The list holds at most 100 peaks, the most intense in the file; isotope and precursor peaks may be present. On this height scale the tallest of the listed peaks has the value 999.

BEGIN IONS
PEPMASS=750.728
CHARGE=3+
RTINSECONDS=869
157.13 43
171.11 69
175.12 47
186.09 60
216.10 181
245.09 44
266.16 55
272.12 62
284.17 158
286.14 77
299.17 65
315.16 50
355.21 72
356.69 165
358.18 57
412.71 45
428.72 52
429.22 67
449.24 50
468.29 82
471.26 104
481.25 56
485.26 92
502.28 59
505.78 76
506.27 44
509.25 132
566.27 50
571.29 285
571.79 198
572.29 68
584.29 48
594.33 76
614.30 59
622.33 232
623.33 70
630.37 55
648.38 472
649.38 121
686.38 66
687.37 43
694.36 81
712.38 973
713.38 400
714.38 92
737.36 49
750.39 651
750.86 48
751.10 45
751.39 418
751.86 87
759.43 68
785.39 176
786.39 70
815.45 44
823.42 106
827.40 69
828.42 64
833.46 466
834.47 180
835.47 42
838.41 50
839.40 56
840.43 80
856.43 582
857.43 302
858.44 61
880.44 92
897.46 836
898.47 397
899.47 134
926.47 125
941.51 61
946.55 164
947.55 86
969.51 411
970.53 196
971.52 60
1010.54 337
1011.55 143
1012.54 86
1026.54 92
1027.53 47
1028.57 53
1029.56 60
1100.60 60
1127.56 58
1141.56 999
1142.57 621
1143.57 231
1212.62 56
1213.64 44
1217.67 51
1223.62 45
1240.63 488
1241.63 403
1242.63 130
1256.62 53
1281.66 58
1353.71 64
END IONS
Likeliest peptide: TNVGHIYAIGDVIGQPM(+15.99)LAHK (confidence 0.99)
Chemical formula: C100H160N28O29S
Monoisotopic mass: 2249.1627 Da
Cleavages seen: 15 of 20
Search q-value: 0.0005
Observed mass: 2249.162 Da
Residues the ladder does not order: T1-N2, G4-H5, G14-Q15, P16-M17, H20-K21
Annotation: 171.11 internal IG; 186.09 internal GQ; 216.10 b2; 245.09 internal PM(+15.99); 266.16 y2-H2O; 272.12 internal GDV; 284.17 y2; 286.14 internal IGD; 299.17 internal IGQ; 315.16 b3; 355.21 y3; 356.69 y6^2+; 428.72 b8^2+; 429.22 internal PM(+15.99)LA; 449.24 y8^2+; 468.29 y4; 481.25 a5; 485.26 b9^2+; 505.78 y9^2+; 509.25 b5; 566.27 internal PM(+15.99)LAH; 571.29 b11^2+; 571.79 b11^2+ M+1; 572.29 b11^2+ M+2; 594.33 a6; 622.33 b6; 623.33 b6 M+1; 648.38 y6-CH4SO; 649.38 y6-CH4SO M+1; 712.38 y6; 713.38 y6 M+1; 714.38 y6 M+2; 785.39 b7; 786.39 b7 M+1; 823.42 y7-NH3; 833.46 y8-CH4SO; 834.47 y8-CH4SO M+1; 838.41 b8-H2O; 839.40 b8-NH3; 856.43 b8; 857.43 b8 M+1; 858.44 b8 M+2; 880.44 y8-NH3; 897.46 y8; 898.47 y8 M+1; 899.47 y8 M+2; 941.51 a9; 946.55 y9-CH4SO; 947.55 y9-CH4SO M+1; 969.51 b9; 1010.54 y9; 1011.55 y9 M+1; 1026.54 b10; 1141.56 b11; 1142.57 b11 M+1; 1143.57 b11 M+2; 1223.62 b12-NH3; 1240.63 b12; 1241.63 b12 M+1; 1242.63 b12 M+2; 1281.66 y12; 1353.71 b13

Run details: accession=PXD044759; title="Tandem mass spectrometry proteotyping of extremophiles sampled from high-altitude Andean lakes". The sample: organism: unclassified Chromatiaceae bacterium; strain: isolate SS13; material: cells. Enzymatic digestion was performed using trypsin. The measurements were made on Q Exactive HF.